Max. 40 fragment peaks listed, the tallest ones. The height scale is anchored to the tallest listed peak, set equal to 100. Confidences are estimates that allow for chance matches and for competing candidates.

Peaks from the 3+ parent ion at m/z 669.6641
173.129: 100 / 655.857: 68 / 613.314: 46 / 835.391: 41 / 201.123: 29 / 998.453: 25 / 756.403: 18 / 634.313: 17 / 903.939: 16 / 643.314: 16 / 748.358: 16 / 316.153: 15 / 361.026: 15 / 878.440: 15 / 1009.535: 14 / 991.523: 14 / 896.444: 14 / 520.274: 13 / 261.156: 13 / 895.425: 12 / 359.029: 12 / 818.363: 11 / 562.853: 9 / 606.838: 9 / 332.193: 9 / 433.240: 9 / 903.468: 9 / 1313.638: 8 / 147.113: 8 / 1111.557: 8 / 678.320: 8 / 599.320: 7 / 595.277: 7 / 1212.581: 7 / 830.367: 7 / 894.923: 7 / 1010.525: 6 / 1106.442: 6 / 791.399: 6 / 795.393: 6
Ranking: {"SLDIQHTTLYSNNSTANK": "99%"}
Precursor mass error: -0.0 ppm
Intensity explained: 63%
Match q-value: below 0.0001
Protein match: KAT8 regulatory NSL complex subunit 1 (Kansl1, Q80TG1)
Species: Mus musculus
Observed mass: 2005.970 Da
Residues whose order the peaks leave open: S1-L2, I4-H6
Interpreted peaks: 147.113 = y1; 173.129 = a2; 201.123 = b2; 261.156 = y2; 316.153 = b3; 332.193 = y3; 433.240 = y4; 520.274 = y5; 634.313 = y6; 748.358 = y7; 795.393 = b7; 818.363 = y8-NH3; 835.391 = y8; 878.440 = b8-H2O; 894.923 = y16-H2O^2; 895.425 = y16-NH3^2; 896.444 = b8; 903.939 = y16^2; 991.523 = b9-H2O; 998.453 = y9; 1009.535 = b9; 1111.557 = y10; 1212.581 = y11; 1313.638 = y12
Further peaks fit a co-eluting peptide: KPMSQEEM[Oxidation]EFIQRGGPE (3+, m/z 670.31): 643.314 = y6; 756.403 = y7; 830.367 = b7; 903.468 = y8; 1106.442 = b9

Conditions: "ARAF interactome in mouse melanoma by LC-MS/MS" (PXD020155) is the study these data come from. Sample: Mus musculus. Sample details: strain: NRAS-mutated mouse melanoma cells; material: cultured melanoma cells; medium: HAM F-12 with 10% fetal bovine serum; extract: anti-ARAF immunoprecipitation, on-bead tryptic digest. The enzyme used for digestion was trypsin. The peptide ions were fragmented by HCD; the mass spectrometer was Q Exactive HF-X.